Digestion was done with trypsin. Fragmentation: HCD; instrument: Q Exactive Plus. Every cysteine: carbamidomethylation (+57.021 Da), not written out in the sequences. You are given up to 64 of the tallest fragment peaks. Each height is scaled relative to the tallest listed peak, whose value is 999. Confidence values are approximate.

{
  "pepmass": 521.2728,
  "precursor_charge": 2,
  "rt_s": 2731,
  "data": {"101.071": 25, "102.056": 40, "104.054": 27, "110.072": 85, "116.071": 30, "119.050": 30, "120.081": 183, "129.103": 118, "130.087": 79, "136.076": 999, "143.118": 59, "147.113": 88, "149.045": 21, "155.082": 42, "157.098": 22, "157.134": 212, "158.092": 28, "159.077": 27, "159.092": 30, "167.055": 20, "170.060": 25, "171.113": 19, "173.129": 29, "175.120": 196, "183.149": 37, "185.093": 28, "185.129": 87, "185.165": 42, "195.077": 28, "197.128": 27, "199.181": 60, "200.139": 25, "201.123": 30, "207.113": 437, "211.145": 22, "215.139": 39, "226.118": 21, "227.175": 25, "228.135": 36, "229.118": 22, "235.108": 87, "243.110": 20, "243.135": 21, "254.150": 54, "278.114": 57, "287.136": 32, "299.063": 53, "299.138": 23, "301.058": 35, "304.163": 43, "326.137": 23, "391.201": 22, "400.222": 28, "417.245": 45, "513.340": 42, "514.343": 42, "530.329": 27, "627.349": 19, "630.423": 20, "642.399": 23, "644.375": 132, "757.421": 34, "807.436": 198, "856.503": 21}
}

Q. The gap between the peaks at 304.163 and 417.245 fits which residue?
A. A residue mass of 113.084, that of leucine or isoleucine (L/I), matches the observed gap of 113.082.

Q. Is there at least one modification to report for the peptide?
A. No, there is none to report.

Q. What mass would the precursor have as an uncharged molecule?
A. From (m/z − 1.00728) × 2 we get 1040.531 Da.

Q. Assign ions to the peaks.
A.
mz,ion
175.120,y1 +R
304.163,y2 +E
417.245,y3 +L
530.329,y4 +L
644.375,y5 +N
807.436,y6 +Y
235.108,b2 +AY
158.092,y1-NH3
287.136,y2-NH3
400.222,y3-NH3
627.349,y5-NH3
207.113,a2
199.181,int(LL-CO)
200.139,int(NL-CO)
215.139,int(LE-CO)
227.175,int(LL)
228.135,int(NL)
243.135,int(LE)
278.114,int(YN)
391.201,int(YNL)
102.056,immonium E
136.076,immonium Y

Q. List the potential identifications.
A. AYYNLLER
Estimated confidence: 99%